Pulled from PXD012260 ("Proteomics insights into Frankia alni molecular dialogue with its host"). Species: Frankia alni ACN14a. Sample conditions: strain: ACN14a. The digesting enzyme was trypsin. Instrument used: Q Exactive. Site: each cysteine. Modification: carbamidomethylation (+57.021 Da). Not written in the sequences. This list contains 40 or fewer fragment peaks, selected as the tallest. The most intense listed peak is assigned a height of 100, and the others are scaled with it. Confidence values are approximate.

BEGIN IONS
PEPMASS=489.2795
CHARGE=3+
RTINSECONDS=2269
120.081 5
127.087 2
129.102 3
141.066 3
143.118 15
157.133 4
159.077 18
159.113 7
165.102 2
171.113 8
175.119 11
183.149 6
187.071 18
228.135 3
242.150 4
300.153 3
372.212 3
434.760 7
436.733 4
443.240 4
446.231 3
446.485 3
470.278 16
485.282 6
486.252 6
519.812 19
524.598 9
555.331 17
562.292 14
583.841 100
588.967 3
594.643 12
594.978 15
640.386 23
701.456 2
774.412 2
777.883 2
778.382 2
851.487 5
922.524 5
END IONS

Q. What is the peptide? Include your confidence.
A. DALGAVAGGIRPAAAR (99%)

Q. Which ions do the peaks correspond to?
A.
143.118  internal LG-CO
159.077  a2
171.113  internal LG
175.119  y1
187.071  b2
228.135  internal GAV
242.150  internal ALG
300.153  b3
434.760  y9²⁺
470.278  y10²⁺
485.282  y5
519.812  y11²⁺
555.331  y12²⁺
583.841  y13²⁺
640.386  y14²⁺
851.487  y9-NH3
922.524  y10-NH3

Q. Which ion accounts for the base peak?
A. m/z 583.841 = y13²⁺; the last 13 residues (GAVAGGIRPAAAR), charge 2+.